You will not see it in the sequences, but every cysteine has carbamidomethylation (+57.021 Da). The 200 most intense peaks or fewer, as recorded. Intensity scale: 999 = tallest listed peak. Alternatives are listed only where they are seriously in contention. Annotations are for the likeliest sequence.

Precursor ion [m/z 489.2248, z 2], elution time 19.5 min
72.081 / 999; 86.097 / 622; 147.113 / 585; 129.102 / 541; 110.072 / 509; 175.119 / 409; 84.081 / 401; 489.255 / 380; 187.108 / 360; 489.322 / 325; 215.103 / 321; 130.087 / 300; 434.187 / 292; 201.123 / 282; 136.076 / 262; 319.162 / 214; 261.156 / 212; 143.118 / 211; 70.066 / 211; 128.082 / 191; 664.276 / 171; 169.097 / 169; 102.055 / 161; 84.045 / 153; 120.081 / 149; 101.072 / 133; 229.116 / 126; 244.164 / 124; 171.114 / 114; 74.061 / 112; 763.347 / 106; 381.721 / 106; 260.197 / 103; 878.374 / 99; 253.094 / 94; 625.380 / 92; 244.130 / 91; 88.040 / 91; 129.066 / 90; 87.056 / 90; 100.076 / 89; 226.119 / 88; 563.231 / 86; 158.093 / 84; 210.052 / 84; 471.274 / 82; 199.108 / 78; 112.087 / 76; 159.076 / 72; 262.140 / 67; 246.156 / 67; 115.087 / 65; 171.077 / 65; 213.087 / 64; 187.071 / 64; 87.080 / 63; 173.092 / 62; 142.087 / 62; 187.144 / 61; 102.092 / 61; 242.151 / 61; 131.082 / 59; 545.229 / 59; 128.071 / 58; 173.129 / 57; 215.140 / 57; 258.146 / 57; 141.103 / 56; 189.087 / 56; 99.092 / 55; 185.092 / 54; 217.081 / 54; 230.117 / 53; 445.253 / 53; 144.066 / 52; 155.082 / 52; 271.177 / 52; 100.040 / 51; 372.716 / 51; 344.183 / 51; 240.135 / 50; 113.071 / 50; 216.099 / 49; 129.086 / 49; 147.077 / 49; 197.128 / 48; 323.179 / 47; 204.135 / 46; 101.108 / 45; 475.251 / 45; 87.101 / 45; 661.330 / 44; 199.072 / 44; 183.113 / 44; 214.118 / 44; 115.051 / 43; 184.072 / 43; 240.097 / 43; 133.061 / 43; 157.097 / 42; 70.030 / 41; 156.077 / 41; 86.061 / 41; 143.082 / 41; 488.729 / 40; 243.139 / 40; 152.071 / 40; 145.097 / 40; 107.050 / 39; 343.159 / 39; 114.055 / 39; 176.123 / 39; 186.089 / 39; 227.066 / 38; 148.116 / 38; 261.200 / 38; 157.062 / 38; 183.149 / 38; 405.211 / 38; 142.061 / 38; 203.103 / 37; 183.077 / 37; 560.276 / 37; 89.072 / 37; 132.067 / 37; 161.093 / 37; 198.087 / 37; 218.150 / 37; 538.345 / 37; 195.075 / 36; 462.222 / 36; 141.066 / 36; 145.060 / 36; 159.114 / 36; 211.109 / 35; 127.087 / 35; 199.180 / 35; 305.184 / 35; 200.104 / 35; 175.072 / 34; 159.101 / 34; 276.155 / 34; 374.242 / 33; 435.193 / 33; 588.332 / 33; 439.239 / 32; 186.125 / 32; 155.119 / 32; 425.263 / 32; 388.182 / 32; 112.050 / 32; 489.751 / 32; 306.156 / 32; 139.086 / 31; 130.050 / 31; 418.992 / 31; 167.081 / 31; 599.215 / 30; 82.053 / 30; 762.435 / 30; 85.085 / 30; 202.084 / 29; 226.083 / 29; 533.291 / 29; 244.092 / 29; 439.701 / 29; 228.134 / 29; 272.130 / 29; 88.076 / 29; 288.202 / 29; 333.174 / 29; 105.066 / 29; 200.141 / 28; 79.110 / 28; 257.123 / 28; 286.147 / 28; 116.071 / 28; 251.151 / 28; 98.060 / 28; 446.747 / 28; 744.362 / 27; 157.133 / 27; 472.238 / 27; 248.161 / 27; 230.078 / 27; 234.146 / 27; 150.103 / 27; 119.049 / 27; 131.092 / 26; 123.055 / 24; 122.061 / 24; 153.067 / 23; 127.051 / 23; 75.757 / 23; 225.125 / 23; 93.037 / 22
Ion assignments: y1 +K at 147.113, y2 +D at 262.140, y3 +G at 319.162, y4 +N[+0.9840] at 434.187, y5 +E at 563.231, y6 +T at 664.276, y7 +V at 763.347, y8 +D at 878.374, b2 +VD at 215.103, y1-H2O at 129.102, y1-NH3 at 130.087, y2-H2O at 244.130, a2 at 187.108, Imm-V at 72.081, Imm-T at 74.061, Imm-E-H2O at 84.045, Imm-K-NH3 at 84.081, Imm-D at 88.040, Imm-K at 101.108, Imm-E at 102.055, Imm-K-NH3 isotope at 85.085, y1 isotope at 148.116, y4 isotope at 435.193
Peptide: VDVTEN[+0.9840]GDK
Confidence: confident
Modifications: deamidation on N6 | Chemical formula: C39H64N10O19 | Error: +0.1 ppm | Intensity explained: 32% | Bond coverage: 8 of 8 | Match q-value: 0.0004

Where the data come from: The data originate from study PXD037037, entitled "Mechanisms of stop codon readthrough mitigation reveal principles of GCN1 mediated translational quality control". Species listed for the study: Caenorhabditis elegans and Homo sapiens. The enzyme used for digestion was trypsin. Acquired on Q Exactive HF with HCD.